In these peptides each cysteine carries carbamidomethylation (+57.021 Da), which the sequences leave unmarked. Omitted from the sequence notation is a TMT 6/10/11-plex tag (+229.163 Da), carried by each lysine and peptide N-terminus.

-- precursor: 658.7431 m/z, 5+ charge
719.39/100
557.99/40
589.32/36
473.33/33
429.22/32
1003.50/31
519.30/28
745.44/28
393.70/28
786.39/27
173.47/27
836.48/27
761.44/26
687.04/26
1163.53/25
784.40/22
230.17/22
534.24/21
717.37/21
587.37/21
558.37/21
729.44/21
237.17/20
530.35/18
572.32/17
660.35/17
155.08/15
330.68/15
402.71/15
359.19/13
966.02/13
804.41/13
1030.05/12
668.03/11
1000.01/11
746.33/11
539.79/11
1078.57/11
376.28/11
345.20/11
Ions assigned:
ion	m/z
y1	376.28
y2	473.33
y2^2	237.17
y5^2	558.37
y10^2	836.48
y10^3	557.99
y13^2	966.02
y14^3	668.03
y15^2	1030.05
y15^3	687.04
y16^2	1078.57
y16^3	719.39
b5	589.32
b6	660.35
b7	717.37
b8	804.41
b11	1003.50
b8-H2O	786.39
PG internal	155.08
cleaved tag	230.17
First choice: GGSSAAGSAAGMPGASGN(deam)AQNQDKERPK, likely, 80%
Measured neutral mass: 3288.679 Da

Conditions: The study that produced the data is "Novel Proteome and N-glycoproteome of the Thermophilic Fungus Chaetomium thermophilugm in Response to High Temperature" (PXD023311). Organism of origin: Thermochaetoides thermophila. Experimental condition: strain: CGMCC 3.17990; material: mycelium; medium: CCM medium; time: 3 days growth; temperature: 30, 50 and 55 °C mixed in one TMT set; fraction: 2. The proteins were cleaved with trypsin. Instrument used: Q Exactive Plus. Fragmentation used: HCD.